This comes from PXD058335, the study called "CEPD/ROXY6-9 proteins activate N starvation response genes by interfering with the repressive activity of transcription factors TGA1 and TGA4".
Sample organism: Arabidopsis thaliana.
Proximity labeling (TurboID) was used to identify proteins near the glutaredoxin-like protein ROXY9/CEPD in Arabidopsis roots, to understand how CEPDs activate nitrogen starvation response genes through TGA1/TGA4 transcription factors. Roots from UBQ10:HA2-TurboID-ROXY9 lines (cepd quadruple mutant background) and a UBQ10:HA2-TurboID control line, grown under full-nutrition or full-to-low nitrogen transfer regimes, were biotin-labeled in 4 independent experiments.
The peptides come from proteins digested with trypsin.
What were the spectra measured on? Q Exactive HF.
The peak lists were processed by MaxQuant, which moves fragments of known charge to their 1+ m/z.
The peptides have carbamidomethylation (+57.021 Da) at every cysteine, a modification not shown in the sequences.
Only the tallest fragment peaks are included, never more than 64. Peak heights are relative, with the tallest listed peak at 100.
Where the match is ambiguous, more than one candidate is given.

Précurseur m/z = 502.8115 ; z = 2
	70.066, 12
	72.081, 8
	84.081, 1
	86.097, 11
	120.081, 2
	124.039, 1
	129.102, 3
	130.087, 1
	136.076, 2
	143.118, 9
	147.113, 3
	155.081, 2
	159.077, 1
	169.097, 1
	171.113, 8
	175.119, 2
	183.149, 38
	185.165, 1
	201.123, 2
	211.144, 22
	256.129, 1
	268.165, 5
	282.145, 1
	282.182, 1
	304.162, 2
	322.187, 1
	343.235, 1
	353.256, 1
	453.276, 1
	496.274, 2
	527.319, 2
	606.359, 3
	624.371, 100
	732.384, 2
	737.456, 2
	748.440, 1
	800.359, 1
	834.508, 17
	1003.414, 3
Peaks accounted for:
147.113: y1 +K
343.235: y3 +PV
527.319: y5 +PS
624.371: y6 +P
737.456: y7 +I
834.508: y8 +P
453.276: y9++ +A
171.113: b2 +VA
268.165: b3 +P
129.102: y1-H2O
130.087: y1-NH3
606.359: y6-H2O
143.118: a2
169.097: int(AP)
183.149: int(PI-CO)
211.144: int(PI)
282.145: int(PPS)
282.182: int(API)
70.066: P immonium
72.081: V immonium
84.081: K-NH3 immonium
86.097: L/I immonium
Best candidate: VAPIPPSPVK
P(correct): 99%
Not ruled out: none close
Modified residues: none
Explained intensity: 90%
Backbone bonds with an ion: 7 of 9
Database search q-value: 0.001
Observed mass: 1003.608 Da
Order not fixed by the main ion series: P6-S7, P8-V9